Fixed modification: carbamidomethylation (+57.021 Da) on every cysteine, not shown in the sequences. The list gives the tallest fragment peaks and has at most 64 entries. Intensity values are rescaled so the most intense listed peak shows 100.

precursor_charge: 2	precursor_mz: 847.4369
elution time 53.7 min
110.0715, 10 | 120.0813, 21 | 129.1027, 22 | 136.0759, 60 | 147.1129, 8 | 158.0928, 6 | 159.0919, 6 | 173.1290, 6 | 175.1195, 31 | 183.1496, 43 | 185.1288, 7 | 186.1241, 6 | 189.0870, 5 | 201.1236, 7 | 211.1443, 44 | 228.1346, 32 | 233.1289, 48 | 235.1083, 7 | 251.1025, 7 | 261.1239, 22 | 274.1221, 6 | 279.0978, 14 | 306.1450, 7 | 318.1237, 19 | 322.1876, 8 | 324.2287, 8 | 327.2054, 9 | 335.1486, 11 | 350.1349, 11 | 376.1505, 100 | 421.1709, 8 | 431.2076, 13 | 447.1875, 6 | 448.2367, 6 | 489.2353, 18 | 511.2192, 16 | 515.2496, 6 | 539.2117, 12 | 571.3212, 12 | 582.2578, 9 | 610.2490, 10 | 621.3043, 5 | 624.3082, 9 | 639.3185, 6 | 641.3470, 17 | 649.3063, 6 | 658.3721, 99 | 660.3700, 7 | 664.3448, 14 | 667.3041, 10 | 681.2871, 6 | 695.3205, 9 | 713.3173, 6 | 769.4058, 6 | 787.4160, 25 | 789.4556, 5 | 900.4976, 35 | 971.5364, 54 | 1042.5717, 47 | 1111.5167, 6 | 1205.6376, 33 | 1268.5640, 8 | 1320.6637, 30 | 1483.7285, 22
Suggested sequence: LPYDYAALEPIICR, 99%
Modifications: only the fixed ones
Chemical formula: C78H120N18O22S
Theoretical neutral mass: 1692.8545 Da
Explained intensity: 76%
Cleavages seen: 11 of 13
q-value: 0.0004
Measured neutral mass: 1692.859 Da
What each peak is: 376.1505 int(PYD), 658.3721 y5, 136.0759 Imm-Y, 971.5364 y8, 233.1289 int(PY-CO), 1042.5717 y9, 211.1443 b2, 183.1496 a2, 900.4976 y7, 1205.6376 y10, 175.1195 y1, 1320.6637 y11, 787.4160 y6, 1483.7285 y12, 261.1239 int(PY), 318.1237 y2-NH3, 489.2353 b4, 641.3470 y5-NH3, 279.0978 int(YD), 431.2076 y3-NH3, 539.2117 int(PYDY), 335.1486 y2, 350.1349 int(DYA), 610.2490 int(PYDYA), 421.1709 int(DYAA), 324.2287 int(PII), 306.1450 int(YAA), 185.1288 int(AL), 235.1083 int(YA), 251.1025 int(YD-CO), 681.2871 int(PYDYAA), 769.4058 y6-H2O, 274.1221 int(IC), 448.2367 y3, 158.0928 y1-NH3

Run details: Sampled organism(s): Drosophila melanogaster. Sample conditions: extract: affinity pull-down. The protease here was trypsin. Which instrument and fragmentation? Q Exactive and HCD.